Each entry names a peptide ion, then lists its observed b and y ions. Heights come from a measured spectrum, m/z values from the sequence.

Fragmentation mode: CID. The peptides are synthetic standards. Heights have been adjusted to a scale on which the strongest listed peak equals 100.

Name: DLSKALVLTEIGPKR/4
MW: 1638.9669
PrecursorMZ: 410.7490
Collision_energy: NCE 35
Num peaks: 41
134.094 1 y3^3+
152.111 1 y2^2+
153.101 1 y4^3+
175.119 1 y1
200.637 1 y3^2+
222.626 1 b4^2+
229.118 7 b2
229.148 7 y4^2+
258.145 1 b5^2+
285.690 1 y5^2+
303.214 1 y2
314.687 2 b6^2+
316.150 1 b3
338.210 6 y9^3+
350.211 9 y6^2+
375.905 1 y10^3+
399.584 1 y11^3+
400.735 20 y7^2+
420.763 2 b8^2+
442.282 1 y12^3+
444.245 1 b4
471.287 100 b9^2+
471.293 100 y13^3+
506.811 13 y9^2+
508.987 2 y14^3+
515.282 2 b5
563.353 1 y10^2+
570.372 1 y5
592.350 1 b11^2+
598.872 1 y11^2+
628.366 9 b6
699.415 1 y6
706.435 1 y13^2+
727.435 6 b7
733.435 1 b14^2+
762.977 1 y14^2+
800.462 1 y7
840.519 1 b8
913.547 1 y8
941.567 1 b9
1070.609 1 b10

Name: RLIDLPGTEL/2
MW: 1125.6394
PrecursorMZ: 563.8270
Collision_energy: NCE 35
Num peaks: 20
261.145 6 y2
270.192 1 b2
354.724 1 b6^2+
362.192 2 y3
383.235 7 b7^2+
383.277 7 b3
419.214 2 y4
433.758 9 b8^2+
498.280 57 b9^2+
498.303 57 b4
516.266 77 y5
611.388 100 b5
629.350 5 y6
708.440 1 b6
744.377 4 y7
765.462 5 b7
857.461 1 y8
866.509 25 b8
970.546 1 y9
995.552 16 b9

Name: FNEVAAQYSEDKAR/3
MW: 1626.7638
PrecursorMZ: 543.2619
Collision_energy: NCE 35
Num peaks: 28
175.119 1 y1
187.629 1 y3^2+
245.143 21 y4^2+
246.156 4 y2
262.119 49 b2
309.664 1 y5^2+
374.251 23 y3
391.161 31 b3
434.712 6 y7^2+
489.278 4 y4
561.267 8 b5
618.321 3 y5
619.312 100 y11^2+
632.304 1 b6
691.815 1 b12^2+
705.353 6 y6
727.333 1 b13^2+
740.855 47 y13^2+
760.362 1 b7
868.416 6 y7
923.426 1 b8
996.474 1 y8
1010.458 1 b9
1067.512 1 y9
1138.549 1 y10
1139.500 1 b10
1237.617 1 y11
1254.527 1 b11

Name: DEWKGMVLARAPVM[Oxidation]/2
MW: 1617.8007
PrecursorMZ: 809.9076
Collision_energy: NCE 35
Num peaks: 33
245.077 2 b2
265.122 1 y2
362.174 5 y3
387.221 1 y7^2+
431.156 6 b3
433.212 6 y4
480.236 1 b8^2+
502.275 3 y9^2+
559.251 2 b4
589.313 15 y5
594.833 43 y11^2+
616.273 8 b5
629.324 5 b11^2+
660.350 27 y6
677.850 13 b12^2+
687.873 37 y12^2+
727.385 32 b13^2+
747.313 11 b6
752.394 100 y13^2+
773.434 24 y7
846.381 8 b7
872.502 17 y8
959.466 8 b8
1003.543 11 y9
1030.503 14 b9
1060.564 52 y10
1186.604 8 b10
1188.659 11 y11
1257.641 7 b11
1354.694 2 b12
1374.738 1 y12
1453.762 4 b13
1503.781 1 y13

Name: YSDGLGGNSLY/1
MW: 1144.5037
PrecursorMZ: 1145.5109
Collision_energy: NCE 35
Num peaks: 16
366.130 3 b3
382.197 2 y3
423.151 3 b4
496.240 2 y4
536.235 5 b5
553.262 3 y5
593.257 11 b6
610.283 17 y6
650.278 6 b7
723.367 7 y7
764.321 23 b8
780.389 22 y8
851.353 33 b9
895.416 20 y9
964.437 100 b10
982.448 7 y10

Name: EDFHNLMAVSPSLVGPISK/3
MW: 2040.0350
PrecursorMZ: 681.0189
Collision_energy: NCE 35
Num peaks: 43
234.145 3 y2
245.077 1 b2
265.106 1 b4^2+
300.689 1 y6^2+
322.127 1 b5^2+
347.229 1 y3
357.231 1 y7^2+
378.669 1 b6^2+
392.145 1 b3
400.747 1 y8^2+
444.189 29 b7^2+
444.282 29 y4
449.274 83 y9^2+
479.708 17 b8^2+
492.790 33 y10^2+
501.303 69 y5
529.204 27 b4
529.242 27 b9^2+
542.324 6 y11^2+
572.758 50 b10^2+
600.372 46 y6
621.285 5 b11^2+
643.247 2 b5
643.363 2 y13^2+
664.801 5 b12^2+
713.456 18 y7
721.343 46 b13^2+
756.331 2 b6
800.488 24 y8
825.456 1 y16^2+
847.914 1 b16^2+
887.372 7 b7
897.540 100 y9
898.990 47 y17^2+
956.503 1 y18^2+
958.409 20 b8
984.572 41 y10
1057.477 34 b9
1083.641 3 y11
1144.509 27 b10
1154.678 1 y12
1285.718 1 y13
1441.678 1 b13

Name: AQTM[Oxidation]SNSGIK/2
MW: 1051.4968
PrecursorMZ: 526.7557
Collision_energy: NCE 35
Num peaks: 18
200.103 15 b2
260.197 1 y2
301.151 3 b3
303.166 1 y6^2+
317.218 1 y3
404.250 2 y4
427.208 15 y8^2+
448.186 3 b4
491.237 6 y9^2+
518.293 100 y5
535.218 1 b5
605.325 9 y6
649.261 2 b6
736.293 4 b7
752.361 13 y7
793.315 1 b8
853.408 60 y8
906.399 4 b9

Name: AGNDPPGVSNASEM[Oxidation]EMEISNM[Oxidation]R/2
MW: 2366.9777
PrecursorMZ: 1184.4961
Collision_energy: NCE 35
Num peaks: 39
358.136 1 b4
436.197 1 y3
455.188 1 b5
523.229 4 y4
552.241 1 b6
609.263 1 b7
636.313 2 y5
694.778 1 y11^2+
708.331 3 b8
765.356 2 y6
787.318 1 y13^2+
795.363 2 b9
880.368 1 y15^2+
896.396 1 y7
908.879 1 y16^2+
909.406 1 b10
957.406 1 y17^2+
980.443 2 b11
1005.932 100 y18^2+
1025.439 1 y8
1063.445 4 y19^2+
1067.475 1 b12
1120.467 2 y20^2+
1172.474 1 y9
1196.518 1 b13
1301.517 1 y10
1343.553 1 b14
1388.549 3 y11
1459.586 1 y12
1472.596 1 b15
1573.629 2 y13
1603.636 2 b16
1660.661 6 y14
1732.679 2 b17
1759.729 1 y15
1816.751 1 y16
1845.763 2 b18
1913.804 1 y17
1932.795 1 b19

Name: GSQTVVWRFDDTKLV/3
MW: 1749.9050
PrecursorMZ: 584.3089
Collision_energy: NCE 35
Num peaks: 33
180.136 1 y3^2+
231.170 3 y2
273.119 1 b3
288.174 1 y5^2+
345.687 1 y6^2+
359.265 1 y3
374.167 6 b4
419.221 1 y7^2+
457.746 9 b8^2+
460.313 7 y4
473.235 23 b5
497.272 24 y8^2+
531.280 12 b9^2+
572.304 40 b6
575.340 17 y5
588.793 1 b10^2+
590.311 9 y9^2+
639.846 100 y10^2+
646.307 2 b11^2+
689.380 37 y11^2+
690.367 12 y6
696.831 2 b12^2+
739.904 65 y12^2+
758.383 4 b7
760.878 7 b13^2+
803.933 17 y13^2+
817.420 24 b14^2+
837.435 12 y7
914.484 1 b8
993.536 1 y8
1061.553 1 b9
1291.607 1 b11
1392.654 1 b12

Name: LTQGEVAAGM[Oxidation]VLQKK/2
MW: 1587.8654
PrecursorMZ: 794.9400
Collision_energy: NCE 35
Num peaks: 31
275.208 13 y2
343.198 4 b3
400.219 9 b4
403.266 19 y3
410.241 2 y7^2+
445.760 2 y8^2+
481.279 8 y9^2+
516.350 31 y4
529.262 14 b5
530.813 7 y10^2+
615.419 18 y5
628.330 21 b6
687.874 52 y13^2+
699.367 21 b7
721.887 17 b14^2+
738.398 32 y14^2+
762.454 18 y6
770.404 28 b8
819.476 72 y7
827.426 13 b9
890.513 72 y8
961.550 100 y9
974.461 6 b10
1060.618 65 y10
1073.530 17 b11
1186.614 15 b12
1189.661 12 y11
1246.682 36 y12
1314.672 17 b13
1374.741 4 y13
1442.767 7 b14

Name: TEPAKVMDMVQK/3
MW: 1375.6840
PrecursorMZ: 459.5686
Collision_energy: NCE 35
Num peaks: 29
147.113 1 y1
231.098 23 b2
253.144 1 y4^2+
264.145 1 b5^2+
275.171 1 y2
310.657 1 y5^2+
328.150 1 b3
374.240 1 y3
376.177 1 y6^2+
379.199 1 b7^2+
425.712 1 y7^2+
436.713 1 b8^2+
489.759 1 y8^2+
502.233 1 b9^2+
505.280 2 y4
525.278 1 y9^2+
527.282 1 b5
573.804 100 y10^2+
615.797 1 b11^2+
620.307 1 y5
626.351 1 b6
638.325 1 y11^2+
751.348 1 y6
757.391 1 b7
850.416 1 y7
872.418 1 b8
978.511 1 y8
1003.459 1 b9
1102.527 1 b10